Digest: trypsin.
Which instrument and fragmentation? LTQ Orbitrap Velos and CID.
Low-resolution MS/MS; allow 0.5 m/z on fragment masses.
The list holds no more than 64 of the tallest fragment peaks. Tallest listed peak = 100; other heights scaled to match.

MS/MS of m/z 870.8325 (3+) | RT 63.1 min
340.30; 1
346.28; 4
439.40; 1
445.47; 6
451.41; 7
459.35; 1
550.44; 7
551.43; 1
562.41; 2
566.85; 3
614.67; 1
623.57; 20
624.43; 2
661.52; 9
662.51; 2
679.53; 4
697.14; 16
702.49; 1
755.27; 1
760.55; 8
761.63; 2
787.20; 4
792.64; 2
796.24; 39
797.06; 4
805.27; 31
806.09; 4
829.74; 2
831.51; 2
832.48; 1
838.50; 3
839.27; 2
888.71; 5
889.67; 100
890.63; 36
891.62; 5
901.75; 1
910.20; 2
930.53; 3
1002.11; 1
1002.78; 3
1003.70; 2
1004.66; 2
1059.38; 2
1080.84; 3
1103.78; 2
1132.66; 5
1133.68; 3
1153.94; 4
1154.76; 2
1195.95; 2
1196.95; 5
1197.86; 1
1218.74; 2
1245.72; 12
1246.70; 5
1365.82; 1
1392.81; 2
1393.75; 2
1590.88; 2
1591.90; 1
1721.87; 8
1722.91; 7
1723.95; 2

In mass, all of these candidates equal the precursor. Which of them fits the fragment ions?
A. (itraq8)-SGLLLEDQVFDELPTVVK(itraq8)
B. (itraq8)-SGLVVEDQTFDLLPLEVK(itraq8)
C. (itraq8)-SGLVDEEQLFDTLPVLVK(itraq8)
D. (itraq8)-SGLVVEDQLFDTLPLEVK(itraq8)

(itraq8)-SGLVVEDQLFDTLPLEVK(itraq8) (D). The matched b and y ions number 3 for A, 14 for B, 4 for C and 19 for D.

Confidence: 0.99
Fragment assignments: y1 at 451.41 | y2 at 550.44 | y2 M+1 at 551.43 | b3 at 562.41 | b8(2+) at 566.85 | b9(2+) at 623.57 | b4 at 661.52 | b4 M+1 at 662.51 | y3 at 679.53 | b10(2+) at 697.14 | b5 at 760.55 | b5 M+1 at 761.63 | b12-H2O(2+) at 796.24 | b12(2+) at 805.27 | y5 at 889.67 | y5 M+1 at 890.63 | y6 at 1002.78 | y6 M+1 at 1003.70 | b17(2+) at 1080.84 | y7 at 1103.78 | b8 at 1132.66 | b8 M+1 at 1133.68 | y8 at 1218.74 | b9 at 1245.72 | b9 M+1 at 1246.70 | y9 at 1365.82 | b10 at 1392.81 | b10 M+1 at 1393.75 | b12-H2O at 1590.88 | b13 or y12 at 1721.87